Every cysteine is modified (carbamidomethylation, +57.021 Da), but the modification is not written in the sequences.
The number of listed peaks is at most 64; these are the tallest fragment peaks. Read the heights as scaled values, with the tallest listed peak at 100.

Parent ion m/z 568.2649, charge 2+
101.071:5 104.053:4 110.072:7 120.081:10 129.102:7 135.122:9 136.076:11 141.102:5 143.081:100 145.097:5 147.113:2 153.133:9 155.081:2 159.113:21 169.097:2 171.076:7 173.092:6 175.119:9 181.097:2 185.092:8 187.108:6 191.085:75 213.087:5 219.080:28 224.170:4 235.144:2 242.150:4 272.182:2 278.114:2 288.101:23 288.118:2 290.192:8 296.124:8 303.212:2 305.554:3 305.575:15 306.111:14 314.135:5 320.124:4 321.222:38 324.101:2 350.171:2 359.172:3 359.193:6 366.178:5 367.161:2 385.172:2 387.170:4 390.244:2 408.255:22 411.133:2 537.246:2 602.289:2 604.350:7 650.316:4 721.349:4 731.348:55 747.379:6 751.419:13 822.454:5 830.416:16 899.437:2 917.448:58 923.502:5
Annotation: y1+ (153.133) | y2+ (224.170) | y3+ (321.222) | y4+ (408.255) | y6+ (731.348) | y6++ (366.178) | y7+ (830.416) | y8+ (917.448) | b2+ (219.080) | b3+ (306.111) | y1-H2O+ (135.122) | y3-H2O+ (303.212) | y4-H2O+ (390.244) | y8-H2O+ (899.437) | b3-H2O+ (288.101) | b4-H2O+ (387.170) | a2+ (191.085) | a3+ (278.114) | internal-PA-CO (141.102) | internal-SV-CO (159.113) | internal-PA (169.097) | internal-SP (185.092) | internal-SV (187.108) | internal-YC (324.101) | internal-SVY (350.171) | internal-YCS (411.133) | M immonium (104.053) | Y immonium (136.076)
ID: SMSVYCSPAK[Label:13C(6)]
Probability: 99%
Mods: a heavy SILAC label on K10; Formula: C41[13C]6H76N12O16S2; Intensity explained: 61%; From protein: Sarcoplasmic/endoplasmic reticulum calcium ATPase 1 (Atp2a1, Q8R429); Protein positions: 493-502

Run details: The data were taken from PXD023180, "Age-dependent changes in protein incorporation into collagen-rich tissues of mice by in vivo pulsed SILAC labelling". Sample from Mus musculus. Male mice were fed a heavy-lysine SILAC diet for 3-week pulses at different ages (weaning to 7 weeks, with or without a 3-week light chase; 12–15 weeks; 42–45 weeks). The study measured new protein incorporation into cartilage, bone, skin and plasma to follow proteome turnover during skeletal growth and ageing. Recorded for this sample: treatment: pulsed SILAC heavy lysine diet. The protease here was trypsin. Precursor fragmentation: HCD.